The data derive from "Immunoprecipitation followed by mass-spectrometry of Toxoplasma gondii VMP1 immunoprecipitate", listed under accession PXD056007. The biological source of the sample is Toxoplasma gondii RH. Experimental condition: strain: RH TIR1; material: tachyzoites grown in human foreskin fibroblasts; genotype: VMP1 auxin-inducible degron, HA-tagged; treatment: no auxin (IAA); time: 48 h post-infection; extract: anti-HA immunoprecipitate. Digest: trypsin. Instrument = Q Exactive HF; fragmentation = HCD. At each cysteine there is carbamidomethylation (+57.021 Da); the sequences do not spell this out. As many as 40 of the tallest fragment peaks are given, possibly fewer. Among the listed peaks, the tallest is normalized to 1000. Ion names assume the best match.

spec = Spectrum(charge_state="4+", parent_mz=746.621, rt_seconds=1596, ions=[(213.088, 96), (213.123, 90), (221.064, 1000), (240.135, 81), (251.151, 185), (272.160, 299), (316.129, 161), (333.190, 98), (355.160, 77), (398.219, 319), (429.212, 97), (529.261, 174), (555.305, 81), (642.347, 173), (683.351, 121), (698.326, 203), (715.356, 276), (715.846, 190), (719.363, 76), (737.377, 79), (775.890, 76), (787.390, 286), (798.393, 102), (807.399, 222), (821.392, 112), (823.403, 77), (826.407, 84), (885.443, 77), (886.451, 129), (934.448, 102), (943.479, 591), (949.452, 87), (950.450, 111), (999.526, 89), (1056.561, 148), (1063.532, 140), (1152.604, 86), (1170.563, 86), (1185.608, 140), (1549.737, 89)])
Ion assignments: y5 at 555.305 | y7 at 787.390 | y8 at 886.451 | y9 at 943.479 | y10 at 1056.561 | y11 at 1185.608 | y13++ at 715.356 | y15++ at 807.399 | b3 at 272.160 | b17++ at 826.407 | y13-CH4SO++ at 683.351 | y15-H2O++ at 798.393
Peptide: SLAATEGASDEKPIPSPM[+15.9949]ELGVTMSHGVR, probability 90%
Mods: oxidation on M18 | Formula: C125H207N35O45S2 | Monoisotopic mass: 2982.4427 Da | Intensity explained: 37% | Bonds covered: 10 of 28 | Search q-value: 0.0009 | Precursor neutral mass: 2982.455 Da | Residues the ladder does not order: S1-A3, A4-I14, P15-S16, T23-M24, S25-R29